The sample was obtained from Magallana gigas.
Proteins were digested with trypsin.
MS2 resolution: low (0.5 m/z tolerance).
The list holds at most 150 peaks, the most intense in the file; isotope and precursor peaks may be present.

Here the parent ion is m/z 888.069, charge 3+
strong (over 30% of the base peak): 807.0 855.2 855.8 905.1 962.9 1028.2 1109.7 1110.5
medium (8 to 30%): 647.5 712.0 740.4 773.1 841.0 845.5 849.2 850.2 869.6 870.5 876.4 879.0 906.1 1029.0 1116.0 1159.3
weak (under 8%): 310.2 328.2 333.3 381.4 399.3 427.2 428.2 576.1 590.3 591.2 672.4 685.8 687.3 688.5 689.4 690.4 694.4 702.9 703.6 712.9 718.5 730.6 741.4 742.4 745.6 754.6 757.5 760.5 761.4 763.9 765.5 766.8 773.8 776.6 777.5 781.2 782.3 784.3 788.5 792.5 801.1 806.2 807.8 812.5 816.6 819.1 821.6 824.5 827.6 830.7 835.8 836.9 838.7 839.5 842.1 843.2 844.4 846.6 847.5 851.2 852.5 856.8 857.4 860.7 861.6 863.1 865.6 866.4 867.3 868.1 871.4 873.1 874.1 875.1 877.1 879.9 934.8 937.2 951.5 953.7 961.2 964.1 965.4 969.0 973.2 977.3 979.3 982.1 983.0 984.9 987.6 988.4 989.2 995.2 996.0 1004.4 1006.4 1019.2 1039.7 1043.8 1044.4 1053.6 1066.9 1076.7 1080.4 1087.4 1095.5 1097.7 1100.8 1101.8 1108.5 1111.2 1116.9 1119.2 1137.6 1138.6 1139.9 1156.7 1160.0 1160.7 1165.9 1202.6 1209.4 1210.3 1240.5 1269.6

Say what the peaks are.
689.4	y6
788.5	y7
951.5	y8
1137.6	y10
647.5	y11++
712.0	y12++
841.0	y14++
905.1	y15++
962.9	y16++
1028.2	y17++
1109.7	y18++
740.4	y18+++
1159.3	y19++
773.1	y19+++
807.0	y20+++
845.5	y21+++
1240.5	b10
690.4	y6 iso1

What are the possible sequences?
EDTVYMDKEEERGEYVLNETGR
Confidence: 0.99
Competing matches: none

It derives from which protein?
Transglutaminase-like domain-containing protein (A0A8W8K4D7), residues 222 to 243 (not unique: other genes encoding it, 2).

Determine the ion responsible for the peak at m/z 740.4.
m/z 740.4 is labelled y18+++, which refers to the last 18 residues (YMDKEEERGEYVLNETGR), charge 3+.

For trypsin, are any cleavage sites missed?
The chain stayed uncut after K8 and R12, which makes 2.